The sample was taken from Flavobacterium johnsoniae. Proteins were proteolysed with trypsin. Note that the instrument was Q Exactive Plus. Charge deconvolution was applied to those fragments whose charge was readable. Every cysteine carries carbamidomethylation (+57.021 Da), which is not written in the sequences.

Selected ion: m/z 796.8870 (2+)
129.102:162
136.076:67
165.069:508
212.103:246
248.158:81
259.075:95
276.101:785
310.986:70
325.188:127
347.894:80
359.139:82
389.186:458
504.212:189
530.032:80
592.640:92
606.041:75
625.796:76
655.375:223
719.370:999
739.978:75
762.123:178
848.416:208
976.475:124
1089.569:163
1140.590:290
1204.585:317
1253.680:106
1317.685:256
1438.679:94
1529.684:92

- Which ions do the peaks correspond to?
  y1-H2O at 129.102, b2-CH4SO at 212.103, y2 at 248.158, b2-NH3 at 259.075, b2 at 276.101, b3-CH4SO at 325.188, int(PM(+15.99)N) at 359.139, b3 at 389.186, b4 at 504.212, y6-CH4SO at 655.375, y6 at 719.370, y7 at 848.416, y8 at 976.475, y9 at 1089.569, y10-CH4SO at 1140.590, y10 at 1204.585, y11-CH4SO at 1253.680, y11 at 1317.685

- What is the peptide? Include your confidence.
  M(+15.99)QIDLQEPM(+15.99)NITK (99%)